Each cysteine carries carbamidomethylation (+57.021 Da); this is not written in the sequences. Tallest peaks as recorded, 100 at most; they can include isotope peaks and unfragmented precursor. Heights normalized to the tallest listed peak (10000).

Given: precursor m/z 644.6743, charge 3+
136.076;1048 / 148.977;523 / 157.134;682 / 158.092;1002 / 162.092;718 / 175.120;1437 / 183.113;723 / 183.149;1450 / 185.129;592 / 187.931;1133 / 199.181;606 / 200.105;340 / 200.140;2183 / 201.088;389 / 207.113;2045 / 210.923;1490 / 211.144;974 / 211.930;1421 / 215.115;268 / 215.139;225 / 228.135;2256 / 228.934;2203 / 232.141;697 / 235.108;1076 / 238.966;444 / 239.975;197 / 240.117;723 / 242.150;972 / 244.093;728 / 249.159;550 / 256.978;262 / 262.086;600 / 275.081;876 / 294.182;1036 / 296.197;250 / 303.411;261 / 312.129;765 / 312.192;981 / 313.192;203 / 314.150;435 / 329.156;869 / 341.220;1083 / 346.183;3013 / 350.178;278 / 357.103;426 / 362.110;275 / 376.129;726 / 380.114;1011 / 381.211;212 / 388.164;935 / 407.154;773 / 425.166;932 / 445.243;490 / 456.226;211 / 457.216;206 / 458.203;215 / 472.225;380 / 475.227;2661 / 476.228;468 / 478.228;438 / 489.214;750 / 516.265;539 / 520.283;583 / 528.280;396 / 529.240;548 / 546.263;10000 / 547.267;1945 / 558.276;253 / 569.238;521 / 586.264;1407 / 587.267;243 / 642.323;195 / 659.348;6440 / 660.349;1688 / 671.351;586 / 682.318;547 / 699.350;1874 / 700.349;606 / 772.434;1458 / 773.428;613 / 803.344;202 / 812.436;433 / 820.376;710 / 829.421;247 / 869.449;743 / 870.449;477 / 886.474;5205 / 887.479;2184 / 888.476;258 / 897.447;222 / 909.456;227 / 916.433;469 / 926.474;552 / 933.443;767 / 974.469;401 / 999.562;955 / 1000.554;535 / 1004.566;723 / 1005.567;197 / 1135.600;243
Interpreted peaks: y1 = 175.120, y2 = 232.141, y3 = 346.183, y4 = 475.227, y5 = 546.263, y6 = 659.348, y7 = 772.434, y8 = 886.474, y9 = 999.562, b2 = 235.108, b4 = 445.243, b7 = 820.376, b8 = 933.443, y1-NH3 = 158.092, y2-NH3 = 215.115, y3-NH3 = 329.156, y4-H2O = 457.216, y4-NH3 = 458.203, y5-NH3 = 529.240, y6-NH3 = 642.323, y8-NH3 = 869.449, b3-H2O = 314.150, b5-H2O = 528.280, b7-NH3 = 803.344, b8-NH3 = 916.433, a2 = 207.113, internal-LA-CO = 157.134, internal-PL-CO = 183.149, internal-LA = 185.129, internal-NL-CO = 200.140, internal-AE = 201.088, internal-PL = 211.144, internal-LT = 215.139, internal-NL = 228.135, internal-EN = 244.093, internal-TC = 262.086, internal-CN = 275.081, internal-PLT-H2O = 294.182, internal-PLT = 312.192, internal-NLI = 341.220, internal-TCN = 376.129, internal-CNL = 388.164, internal-PLTC = 472.225, internal-LTCN = 489.214, internal-PLTCN = 586.264, internal-PLTCNL = 699.350, y4+i = 476.228, y5+i = 547.267, internal-PLTCN+i = 587.267, y6+i = 660.349, internal-PLTCNL+i = 700.349, y8-NH3+i = 870.449, y8+i = 887.479, y8+2i = 888.476
Rank 1: FSPLTCNLINLLAENGR (confidence 99%)
Modifications: only the fixed ones
Monoisotopic mass: 1930.9935 Da
Precursor error: +3.9 ppm
Matched intensity: 72%
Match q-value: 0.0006
Source protein: ATP synthase peripheral stalk subunit OSCP, mitochondrial (ATP5PO, A0ABI7YNG7)
Neutral mass: 1931.001 Da
Residues whose order the peaks leave open: F1-S2, P3-L4, T5-N7

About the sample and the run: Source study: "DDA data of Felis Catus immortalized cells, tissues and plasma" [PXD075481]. The analysed material came from Felis catus. Recorded for this sample: material: brain tissue; health: healthy. Protease used: trypsin. Fragmentation by HCD; spectra measured on Q Exactive HF.